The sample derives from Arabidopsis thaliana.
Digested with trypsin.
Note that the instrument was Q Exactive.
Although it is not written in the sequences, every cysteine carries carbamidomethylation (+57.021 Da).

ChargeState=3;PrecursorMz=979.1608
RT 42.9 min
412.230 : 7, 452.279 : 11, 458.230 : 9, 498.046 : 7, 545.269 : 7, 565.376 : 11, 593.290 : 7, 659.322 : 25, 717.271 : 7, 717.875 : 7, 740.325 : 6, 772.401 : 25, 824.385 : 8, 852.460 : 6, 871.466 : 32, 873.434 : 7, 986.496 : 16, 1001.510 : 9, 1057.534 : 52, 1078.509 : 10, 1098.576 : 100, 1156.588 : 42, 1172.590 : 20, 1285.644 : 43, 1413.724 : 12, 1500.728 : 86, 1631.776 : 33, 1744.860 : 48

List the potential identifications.
ALSSAYM[+15.9949]PIGAILMSQEVADVINSHSSK, confident, 99%

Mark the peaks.
458.230 = y4; 545.269 = y5; 565.376 = int. PIGAIL; 593.290 = b6; 659.322 = y6; 740.325 = b7; 772.401 = y7; 871.466 = y8; 986.496 = y9; 1057.534 = y10; 1078.509 = b11; 1098.576 = y21²⁺; 1156.588 = y11; 1285.644 = y12; 1413.724 = y13; 1500.728 = y14; 1631.776 = y15; 1744.860 = y16

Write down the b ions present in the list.
b6, b7 and b11.

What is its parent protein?
Gamma-aminobutyrate transaminase POP2, mitochondrial (POP2, Q94CE5), residues 328 to 355; the same sequence is also encoded elsewhere (other genes: 2).

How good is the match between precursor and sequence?
The error is +4.7 ppm, given a calculated m/z of 979.1562.

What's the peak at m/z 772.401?
m/z 772.401 is y7: the last 7 residues (INSHSSK), charge 1+.